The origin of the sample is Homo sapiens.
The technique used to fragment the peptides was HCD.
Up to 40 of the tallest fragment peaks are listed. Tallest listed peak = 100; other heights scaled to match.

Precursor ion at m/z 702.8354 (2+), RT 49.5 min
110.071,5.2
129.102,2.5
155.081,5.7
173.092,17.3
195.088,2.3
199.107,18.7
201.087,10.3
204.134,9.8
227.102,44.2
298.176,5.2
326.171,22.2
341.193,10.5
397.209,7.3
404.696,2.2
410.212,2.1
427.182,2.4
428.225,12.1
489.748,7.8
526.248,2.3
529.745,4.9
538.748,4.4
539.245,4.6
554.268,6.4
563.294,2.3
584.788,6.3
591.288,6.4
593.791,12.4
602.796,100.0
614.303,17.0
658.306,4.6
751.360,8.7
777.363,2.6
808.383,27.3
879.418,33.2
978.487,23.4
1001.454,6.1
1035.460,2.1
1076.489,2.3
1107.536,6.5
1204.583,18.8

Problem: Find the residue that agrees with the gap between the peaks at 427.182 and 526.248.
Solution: The spacing of 99.066 matches valine (V), whose residue mass is 99.068.

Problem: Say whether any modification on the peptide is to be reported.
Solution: Nope.

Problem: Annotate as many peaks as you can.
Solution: 110.071: imm H, 129.102: y1-H2O, 173.092: a2, 195.088: int GH, 199.107: int EP-CO, 201.087: b2, 204.134: y2, 227.102: int EP, 326.171: int PEV, 341.193: y3, 397.209: int PEVA, 404.696: y7++, 410.212: y4-H2O, 427.182: b4, 428.225: y4, 489.748: y9++, 526.248: b5, 554.268: y10++, 591.288: int PEVAGH, 593.791: y11-H2O++, 602.796: y11++, 614.303: y5, 658.306: y12-H2O++, 751.360: y6, 808.383: y7, 879.418: y8, 978.487: y9, 1107.536: y10, 1204.583: y11

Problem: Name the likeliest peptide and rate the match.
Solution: {"AEPEVAGHWSHGK": "very high"}

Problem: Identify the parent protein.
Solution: Kelch domain-containing protein 9 (KLHDC9, Q8NEP7), residues 215 to 227.

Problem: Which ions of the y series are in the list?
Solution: y2, y3, y4, y5, y6, y7, y8, y9, y10 and y11.